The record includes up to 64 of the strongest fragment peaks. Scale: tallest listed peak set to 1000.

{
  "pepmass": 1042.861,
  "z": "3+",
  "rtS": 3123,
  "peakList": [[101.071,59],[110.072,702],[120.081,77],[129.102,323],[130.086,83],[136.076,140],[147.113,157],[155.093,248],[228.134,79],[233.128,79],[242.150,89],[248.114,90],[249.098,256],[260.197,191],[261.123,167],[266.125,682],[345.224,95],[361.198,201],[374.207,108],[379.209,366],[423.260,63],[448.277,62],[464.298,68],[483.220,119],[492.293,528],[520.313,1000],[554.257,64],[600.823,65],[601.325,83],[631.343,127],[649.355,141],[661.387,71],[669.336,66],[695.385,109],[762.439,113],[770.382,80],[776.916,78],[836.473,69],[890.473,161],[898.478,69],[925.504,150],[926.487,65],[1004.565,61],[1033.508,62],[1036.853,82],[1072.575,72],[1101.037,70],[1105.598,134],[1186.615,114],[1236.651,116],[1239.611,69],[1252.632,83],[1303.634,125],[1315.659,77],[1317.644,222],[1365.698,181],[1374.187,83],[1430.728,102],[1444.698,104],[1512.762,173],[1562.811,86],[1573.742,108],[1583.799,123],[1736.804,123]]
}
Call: HQILPKEQWTKYEEENFYLEPYLK selected as M+1 (99%)
Molecular formula: C148H213N33O42
Monoisotopic mass: 3124.5546 Da
Explained intensity: 76%
Backbone bonds with an ion: 17 of 23
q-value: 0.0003
Species: Homo sapiens
Assignments: 101.071 is immonium Q; 110.072 is immonium H; 120.081 is immonium F; 129.102 is y_1-H2O; 130.086 is y_1-NH3; 136.076 is immonium Y; 147.113 is y_1; 233.128 is internal-PY-CO; 242.150 is internal-QI; 248.114 is b_2-H2O; 249.098 is b_2-NH3; 260.197 is y_2; 261.123 is internal-PY; 266.125 is b_2; 361.198 is b_3-H2O; 374.207 is internal-PYL; 379.209 is b_3; 423.260 is y_3; 464.298 is a_4; 492.293 is b_4; 520.313 is y_4; 631.343 is b_10++; 649.355 is y_5; 669.336 is internal-PKEQW; 695.385 is b_11++; 762.439 is y_6; 770.382 is internal-PKEQWT; 776.916 is b_12++; 925.504 is y_7; 1036.853 is p-NH3+++; 1072.575 is y_8; 1101.037 is b_17++; 1186.615 is y_9; 1303.634 is b_20++; 1315.659 is y_10; 1317.644 is y_20++; 1374.187 is y_21++; 1430.728 is y_22++; 1444.698 is y_11; 1573.742 is y_12; 1736.804 is y_13

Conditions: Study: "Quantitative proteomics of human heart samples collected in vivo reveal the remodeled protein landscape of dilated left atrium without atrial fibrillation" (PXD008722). The sample is from Homo sapiens. Experimental condition: material: right atrium biopsy; clinical group: mitral valve regurgitation; fraction: 10. Proteins were cut into peptides with trypsin. Instrument: Q Exactive; fragmentation: HCD.